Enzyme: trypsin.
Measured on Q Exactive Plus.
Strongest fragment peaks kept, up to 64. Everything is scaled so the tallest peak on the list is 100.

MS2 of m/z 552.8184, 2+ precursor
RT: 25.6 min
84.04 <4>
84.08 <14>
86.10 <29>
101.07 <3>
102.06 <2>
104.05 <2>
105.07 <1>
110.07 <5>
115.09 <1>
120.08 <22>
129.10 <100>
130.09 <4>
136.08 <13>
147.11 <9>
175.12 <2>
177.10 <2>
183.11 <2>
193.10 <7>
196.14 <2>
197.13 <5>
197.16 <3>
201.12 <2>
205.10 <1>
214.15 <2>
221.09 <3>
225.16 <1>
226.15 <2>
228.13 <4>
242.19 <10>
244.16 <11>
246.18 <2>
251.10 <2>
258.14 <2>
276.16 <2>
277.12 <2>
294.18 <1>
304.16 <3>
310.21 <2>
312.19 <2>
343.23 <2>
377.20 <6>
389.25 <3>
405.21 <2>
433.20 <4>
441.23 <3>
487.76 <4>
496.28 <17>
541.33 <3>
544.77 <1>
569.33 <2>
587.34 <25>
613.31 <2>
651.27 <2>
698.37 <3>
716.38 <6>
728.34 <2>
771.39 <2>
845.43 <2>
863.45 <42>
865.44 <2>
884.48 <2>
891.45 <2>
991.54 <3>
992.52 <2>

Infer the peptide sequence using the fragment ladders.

The precursor's neutral mass is 1103.622 Da, given m/z 552.8184 and charge 2+.

y ions read from the C-terminal end; the starting point is water plus a proton (19.018):
y1 147.11: +128.09 = K
y2 276.16: +129.05 = E
y3 377.20: +101.04 = T
y5 587.34: +210.14 = maybe L/I + P; order not shown
y6 716.38: +129.04 = E
y7 863.45: +147.07 = F
y8 991.54: +128.09 = K
From the last y ion up to MH+: 113.09 = L/I

b series, N-terminal residue first, counted from a proton (1.007):
b2 242.19: +241.18 = maybe K + L/I; order not shown
b3 389.25: +147.06 = F

That gives LKFE[210.14]TEK; these steps do not settle the rest. Leu and Ile weigh the same, so both are written L.

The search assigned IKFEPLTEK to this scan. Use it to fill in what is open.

- PL: calculated 210.137, observed 210.14
Whole peptide: calculated 1103.623 Da, measured 1103.622.

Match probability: 99%
Annotation:
129.10	y1-H2O
863.45	y7
86.10	Imm-L/I
587.34	y5
120.08	Imm-F
496.28	y8++
84.08	Imm-K-NH3
242.19	b2
147.11	y1
377.20	y3
716.38	y6
130.09	y1-NH3
487.76	y8-NH3++
84.04	Imm-E-H2O
991.54	y8
698.37	y6-H2O
389.25	b3
441.23	internal EPLT
569.33	y5-H2O
102.06	Imm-E
312.19	internal PLT
258.14	y2-H2O
276.16	y2
277.12	internal FE
845.43	y7-H2O
405.21	internal KFE
225.16	b2-NH3
294.18	internal PLT-H2O